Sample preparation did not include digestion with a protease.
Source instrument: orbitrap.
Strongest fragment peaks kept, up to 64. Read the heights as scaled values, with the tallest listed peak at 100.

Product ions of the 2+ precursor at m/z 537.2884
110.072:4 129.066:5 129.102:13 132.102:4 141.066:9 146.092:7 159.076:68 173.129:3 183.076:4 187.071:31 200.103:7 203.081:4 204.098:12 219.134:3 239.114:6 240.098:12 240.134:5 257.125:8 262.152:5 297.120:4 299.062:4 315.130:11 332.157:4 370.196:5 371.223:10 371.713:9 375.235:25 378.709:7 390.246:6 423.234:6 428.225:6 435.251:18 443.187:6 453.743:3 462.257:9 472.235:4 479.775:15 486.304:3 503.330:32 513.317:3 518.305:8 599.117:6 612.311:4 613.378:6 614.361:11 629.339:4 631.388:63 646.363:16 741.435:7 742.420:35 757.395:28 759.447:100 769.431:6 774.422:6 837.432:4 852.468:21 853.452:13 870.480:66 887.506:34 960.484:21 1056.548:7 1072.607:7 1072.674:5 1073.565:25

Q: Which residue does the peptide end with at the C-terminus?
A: Leucine or isoleucine (L/I)

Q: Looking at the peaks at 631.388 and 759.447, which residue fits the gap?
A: Difference 128.059, in line with glutamine (Q) (residue mass 128.059).

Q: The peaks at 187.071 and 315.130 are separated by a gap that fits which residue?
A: That is a gap of 128.059, so it matches glutamine (Q) (residue mass 128.059).

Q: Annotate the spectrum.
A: 132.102 y1 +I | 219.134 y2 +S | 375.235 y3 +R | 503.330 y4 +K | 631.388 y5 +Q | 759.447 y6 +Q | 887.506 y7 +Q | 479.775 y8^2+ +A | 187.071 b2 +DA | 315.130 b3 +Q | 443.187 b4 +Q | 428.225 b7^2+ +QKR | 486.304 y4-NH3 | 613.378 y5-H2O | 614.361 y5-NH3 | 741.435 y6-H2O | 742.420 y6-NH3 | 371.223 y6-H2O^2+ | 371.713 y6-NH3^2+ | 870.480 y7-NH3 | 435.251 y7-H2O^2+ | 297.120 b3-H2O | 837.432 b7-H2O | 159.076 a2 | 1073.565 parent | 200.103 int. AQ | 257.125 int. QQ

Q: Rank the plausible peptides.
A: DAQQQKRSI 0.99